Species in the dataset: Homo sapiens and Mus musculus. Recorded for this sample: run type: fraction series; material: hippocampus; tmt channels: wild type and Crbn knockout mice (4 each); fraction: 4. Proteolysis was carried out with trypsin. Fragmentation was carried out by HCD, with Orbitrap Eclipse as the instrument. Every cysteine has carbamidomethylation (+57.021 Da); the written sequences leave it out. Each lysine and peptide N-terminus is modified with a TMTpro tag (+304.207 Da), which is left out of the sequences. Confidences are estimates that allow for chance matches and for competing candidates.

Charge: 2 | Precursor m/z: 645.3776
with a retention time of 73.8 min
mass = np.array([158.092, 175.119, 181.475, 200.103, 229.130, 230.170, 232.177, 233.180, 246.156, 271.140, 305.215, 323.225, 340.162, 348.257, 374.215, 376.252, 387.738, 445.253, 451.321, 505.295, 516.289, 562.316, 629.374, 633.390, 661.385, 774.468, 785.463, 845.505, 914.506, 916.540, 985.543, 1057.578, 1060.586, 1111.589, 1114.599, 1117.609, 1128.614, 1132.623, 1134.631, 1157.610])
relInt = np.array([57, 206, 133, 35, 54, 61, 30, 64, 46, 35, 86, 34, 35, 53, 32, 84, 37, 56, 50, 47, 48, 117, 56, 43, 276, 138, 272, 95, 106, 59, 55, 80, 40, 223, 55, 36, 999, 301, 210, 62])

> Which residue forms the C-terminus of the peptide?
Arginine (R).

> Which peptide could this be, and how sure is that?
AEGVLAAQAR
ID confidence: firm, 99%

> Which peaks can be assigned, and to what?
661.385 -> b_4; 785.463 -> y_8; 175.119 -> y_1; 774.468 -> b_5; 562.316 -> b_3; 914.506 -> y_9; 845.505 -> b_6; 305.215 -> tag ion; 376.252 -> b_1; 916.540 -> b_7; 158.092 -> y_1-NH3; 629.374 -> y_6; 445.253 -> y_4; 229.130 -> y_2-NH3; 348.257 -> a_1; 516.289 -> y_5; 505.295 -> b_2; 246.156 -> y_2; 633.390 -> a_4; 271.140 -> internal AAQ; 374.215 -> y_3